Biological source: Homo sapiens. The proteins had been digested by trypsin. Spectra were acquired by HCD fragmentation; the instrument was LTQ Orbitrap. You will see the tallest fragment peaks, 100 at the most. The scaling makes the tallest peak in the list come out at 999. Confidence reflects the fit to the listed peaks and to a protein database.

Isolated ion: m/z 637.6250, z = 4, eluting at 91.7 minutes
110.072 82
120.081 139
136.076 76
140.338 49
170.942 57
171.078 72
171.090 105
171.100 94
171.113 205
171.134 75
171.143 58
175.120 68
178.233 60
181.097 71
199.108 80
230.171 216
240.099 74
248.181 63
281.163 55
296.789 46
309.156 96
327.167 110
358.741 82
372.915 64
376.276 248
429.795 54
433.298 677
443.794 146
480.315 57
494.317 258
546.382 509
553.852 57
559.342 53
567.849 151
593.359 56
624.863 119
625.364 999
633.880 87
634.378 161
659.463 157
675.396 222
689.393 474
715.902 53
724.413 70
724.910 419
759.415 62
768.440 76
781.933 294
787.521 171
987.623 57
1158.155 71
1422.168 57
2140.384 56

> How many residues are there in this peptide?
17 residues long.

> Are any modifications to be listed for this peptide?
Yes, list a TMT 6/10/11-plex tag on the N-terminus, a TMT 6/10/11-plex tag on K1 and a TMT 6/10/11-plex tag on K17.

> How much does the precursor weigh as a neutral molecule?
Subtract 1.00728 from the m/z and multiply the result by 4: 2546.471 Da.

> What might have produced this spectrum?
(tmt)-K(tmt)EAVTFDQANPTQILGK(tmt)
Confidence: 0.99

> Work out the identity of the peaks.
120.081 immonium F, 171.113 internal-AV, 181.097 internal-PT-H2O, 199.108 internal-PT, 230.171 intact tag, 309.156 internal-PTQ-H2O, 327.167 internal-PTQ, 358.741 b2²⁺, 376.276 y1, 433.298 y2, 443.794 b4²⁺, 494.317 b5²⁺, 546.382 y3, 559.342 b6-NH3²⁺, 567.849 b6²⁺, 625.364 b7²⁺, 659.463 y4, 689.393 b8²⁺, 715.902 b9-H2O²⁺, 724.910 b9²⁺, 781.933 b10²⁺, 987.623 b5

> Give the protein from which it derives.
Phospholipase A-2-activating protein (PLAA, Q9Y263), residues 538 to 554.

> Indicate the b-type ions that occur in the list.
b2, b4, b5, b6, b7, b8, b9 and b10.

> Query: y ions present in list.
y1, y2, y3 and y4.